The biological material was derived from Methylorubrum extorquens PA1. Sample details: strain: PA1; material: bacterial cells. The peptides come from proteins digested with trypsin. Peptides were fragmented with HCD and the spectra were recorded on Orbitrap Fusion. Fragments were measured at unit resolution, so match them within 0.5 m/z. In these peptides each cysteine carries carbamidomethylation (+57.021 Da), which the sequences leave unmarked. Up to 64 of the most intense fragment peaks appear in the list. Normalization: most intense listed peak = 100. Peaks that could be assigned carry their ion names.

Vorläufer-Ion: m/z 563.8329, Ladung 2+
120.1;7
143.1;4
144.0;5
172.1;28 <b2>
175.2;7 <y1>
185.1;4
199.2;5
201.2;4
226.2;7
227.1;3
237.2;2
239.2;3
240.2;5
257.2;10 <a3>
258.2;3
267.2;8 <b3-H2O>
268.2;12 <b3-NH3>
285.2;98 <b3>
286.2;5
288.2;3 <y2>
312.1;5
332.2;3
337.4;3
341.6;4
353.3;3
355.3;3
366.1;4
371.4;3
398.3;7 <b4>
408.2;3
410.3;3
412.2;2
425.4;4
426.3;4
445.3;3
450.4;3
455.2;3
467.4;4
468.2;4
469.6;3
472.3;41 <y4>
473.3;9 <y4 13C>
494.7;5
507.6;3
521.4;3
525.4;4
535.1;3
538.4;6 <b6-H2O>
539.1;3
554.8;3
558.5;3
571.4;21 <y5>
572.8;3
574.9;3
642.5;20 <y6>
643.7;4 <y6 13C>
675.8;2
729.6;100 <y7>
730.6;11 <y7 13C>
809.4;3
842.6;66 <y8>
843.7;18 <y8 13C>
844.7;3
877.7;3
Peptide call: NGLLSAVPSLR, 0.99
Modified residues: none; Monoisotopic mass: 1125.6506 Da; Bonds covered: 8 of 10; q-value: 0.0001; Species: Methylorubrum extorquens; Observed mass: 1125.651 Da; Order not fixed by the main ion series: N1-G2, P8-S9